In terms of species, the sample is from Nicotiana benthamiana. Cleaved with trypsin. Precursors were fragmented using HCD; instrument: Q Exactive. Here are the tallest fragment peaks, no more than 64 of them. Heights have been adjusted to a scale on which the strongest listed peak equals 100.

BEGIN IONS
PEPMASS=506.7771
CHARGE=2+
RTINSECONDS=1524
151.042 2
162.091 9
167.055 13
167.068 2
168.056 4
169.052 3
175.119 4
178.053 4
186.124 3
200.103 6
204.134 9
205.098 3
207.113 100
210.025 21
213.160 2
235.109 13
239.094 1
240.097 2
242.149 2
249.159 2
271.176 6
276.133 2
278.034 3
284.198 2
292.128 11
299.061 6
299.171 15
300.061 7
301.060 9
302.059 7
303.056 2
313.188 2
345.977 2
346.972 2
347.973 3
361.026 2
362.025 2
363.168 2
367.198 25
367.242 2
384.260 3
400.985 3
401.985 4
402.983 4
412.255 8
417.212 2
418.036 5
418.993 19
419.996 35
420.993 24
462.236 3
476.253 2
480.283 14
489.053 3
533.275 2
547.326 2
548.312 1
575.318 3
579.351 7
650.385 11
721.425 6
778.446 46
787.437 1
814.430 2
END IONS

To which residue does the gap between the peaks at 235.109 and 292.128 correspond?
Here the gap is 57.019, a match for glycine (G) with its residue mass of 57.021.

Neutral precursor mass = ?
That works out to 1011.540 Da: (m/z − 1.00728) × 2.

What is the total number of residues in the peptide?
Number of residues: 10.

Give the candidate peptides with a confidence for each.
SFGAAVIYGK
Match confidence: very strong

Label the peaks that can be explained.
207.113 (a2) | 778.446 (y8) | 367.198 (y3) | 299.171 (int. GAAV) | 480.283 (y4) | 235.109 (b2) | 292.128 (b3) | 650.385 (y6) | 204.134 (y2) | 579.351 (y5) | 721.425 (y7) | 200.103 (int. GAA) | 205.098 (int. FG) | 186.124 (y2-18) | 284.198 (int. AVI) | 363.168 (b4) | 276.133 (int. FGA) | 213.160 (int. VI) | 242.149 (int. AAV) | 533.275 (b6)

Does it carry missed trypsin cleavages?
The peptide contains none.